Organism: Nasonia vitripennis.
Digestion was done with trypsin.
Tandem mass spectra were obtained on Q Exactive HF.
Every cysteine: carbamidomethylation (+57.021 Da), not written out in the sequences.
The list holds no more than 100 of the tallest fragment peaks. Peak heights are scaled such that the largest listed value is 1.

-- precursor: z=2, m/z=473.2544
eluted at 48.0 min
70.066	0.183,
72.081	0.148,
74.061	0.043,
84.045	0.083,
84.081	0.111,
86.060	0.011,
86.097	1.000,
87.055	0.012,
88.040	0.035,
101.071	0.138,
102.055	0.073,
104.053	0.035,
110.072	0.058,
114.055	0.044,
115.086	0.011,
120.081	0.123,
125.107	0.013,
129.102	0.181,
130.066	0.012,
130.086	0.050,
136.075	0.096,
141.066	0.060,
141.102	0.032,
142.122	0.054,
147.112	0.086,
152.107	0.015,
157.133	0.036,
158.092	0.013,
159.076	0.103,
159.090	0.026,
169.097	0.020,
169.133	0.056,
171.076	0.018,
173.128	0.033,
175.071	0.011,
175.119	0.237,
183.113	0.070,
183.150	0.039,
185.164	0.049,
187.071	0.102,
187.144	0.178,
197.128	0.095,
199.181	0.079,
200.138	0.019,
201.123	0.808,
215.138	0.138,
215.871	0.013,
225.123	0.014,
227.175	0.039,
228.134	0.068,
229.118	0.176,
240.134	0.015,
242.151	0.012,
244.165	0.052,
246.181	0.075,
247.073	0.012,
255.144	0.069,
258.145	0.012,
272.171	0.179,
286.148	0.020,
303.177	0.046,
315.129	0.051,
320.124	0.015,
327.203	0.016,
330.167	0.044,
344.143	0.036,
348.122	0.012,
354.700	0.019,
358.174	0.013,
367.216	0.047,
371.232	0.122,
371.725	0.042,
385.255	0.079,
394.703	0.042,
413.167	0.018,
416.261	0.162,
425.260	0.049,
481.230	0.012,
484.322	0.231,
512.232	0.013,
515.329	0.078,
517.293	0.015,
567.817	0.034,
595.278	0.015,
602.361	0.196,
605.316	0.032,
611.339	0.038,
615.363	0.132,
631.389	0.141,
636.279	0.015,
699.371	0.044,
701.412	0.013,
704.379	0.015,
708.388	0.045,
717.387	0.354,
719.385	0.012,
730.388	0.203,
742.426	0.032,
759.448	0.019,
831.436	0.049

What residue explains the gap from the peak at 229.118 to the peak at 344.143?
Subtraction gives 115.025, which matches the residue mass of aspartate (D) (115.027).

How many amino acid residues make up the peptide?
Number of residues: 8.

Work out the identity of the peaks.
- y1, 175.119
- y2, 303.177
- y3, 416.261
- y4, 515.329
- y5, 602.361
- y6, 717.387
- b2, 229.118
- b3, 344.143
- y1-NH3, 158.092
- y2-NH3, 286.148
- y6-H2O, 699.371
- b4-H2O, 413.167
- b5-H2O, 512.232
- a1, 88.040
- a2, 201.123
- internal IQ, 242.151
- V immonium, 72.081
- Q-NH3 immonium, 84.045
- L/I immonium, 86.097
- Q immonium, 101.071

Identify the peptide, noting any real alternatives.
DLDSVIQR - confident

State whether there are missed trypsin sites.
No.

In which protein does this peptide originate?
Deoxyribonuclease TATDN1 (100116497, A0A7M7HCG4), residues 41 to 48.

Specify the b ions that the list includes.
b2 and b3.

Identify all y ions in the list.
y1, y2, y3, y4, y5 and y6.